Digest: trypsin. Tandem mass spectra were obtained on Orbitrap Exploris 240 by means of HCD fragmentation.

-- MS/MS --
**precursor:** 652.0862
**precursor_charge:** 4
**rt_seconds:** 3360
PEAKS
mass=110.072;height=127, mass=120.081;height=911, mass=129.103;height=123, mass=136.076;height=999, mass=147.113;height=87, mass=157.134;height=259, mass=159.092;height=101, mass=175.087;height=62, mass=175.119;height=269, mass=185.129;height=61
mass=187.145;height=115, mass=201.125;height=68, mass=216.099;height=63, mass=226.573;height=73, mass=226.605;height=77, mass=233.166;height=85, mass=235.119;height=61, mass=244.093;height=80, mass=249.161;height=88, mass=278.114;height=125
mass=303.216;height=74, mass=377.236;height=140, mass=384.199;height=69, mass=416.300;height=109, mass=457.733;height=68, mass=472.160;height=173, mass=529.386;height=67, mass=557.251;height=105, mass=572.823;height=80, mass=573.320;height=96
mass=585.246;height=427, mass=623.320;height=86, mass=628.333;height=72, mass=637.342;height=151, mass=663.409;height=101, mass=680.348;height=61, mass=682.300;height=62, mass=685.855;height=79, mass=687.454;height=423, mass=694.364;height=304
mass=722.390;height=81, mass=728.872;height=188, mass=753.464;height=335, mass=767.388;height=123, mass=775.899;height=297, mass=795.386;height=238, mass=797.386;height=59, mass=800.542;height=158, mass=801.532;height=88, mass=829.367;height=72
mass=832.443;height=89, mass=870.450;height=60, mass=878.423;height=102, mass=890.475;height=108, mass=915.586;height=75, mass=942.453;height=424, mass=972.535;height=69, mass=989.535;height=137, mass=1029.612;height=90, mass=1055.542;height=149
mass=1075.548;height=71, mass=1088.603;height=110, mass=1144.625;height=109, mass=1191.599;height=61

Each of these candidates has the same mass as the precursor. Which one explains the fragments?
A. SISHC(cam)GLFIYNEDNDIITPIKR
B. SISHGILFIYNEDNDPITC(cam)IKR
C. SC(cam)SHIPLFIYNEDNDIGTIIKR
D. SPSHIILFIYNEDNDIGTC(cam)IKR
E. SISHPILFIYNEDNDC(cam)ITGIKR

(C)

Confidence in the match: 99%
Interpreted peaks: 110.072 is imm H, 120.081 is imm F, 136.076 is imm Y, 175.119 is y(1), 216.099 is internal-NE-CO, 244.093 is internal-NE, 278.114 is internal-YN, 303.216 is y(2), 416.300 is y(3), 472.160 is b(4), 529.386 is y(4), 557.251 is a(5), 572.823 is y(10)^2, 573.320 is y(10)^2 M+1, 585.246 is b(5), 628.333 is y(11)-H2O^2, 637.342 is y(11)^2, 682.300 is b(6), 685.855 is y(12)-NH3^2, 687.454 is y(6), 694.364 is y(12)^2, 767.388 is y(13)-NH3^2, 775.899 is y(13)^2, 795.386 is b(7), 800.542 is y(7), 832.443 is y(14)^2, 942.453 is b(8), 1029.612 is y(9), 1055.542 is b(9), 1144.625 is y(10)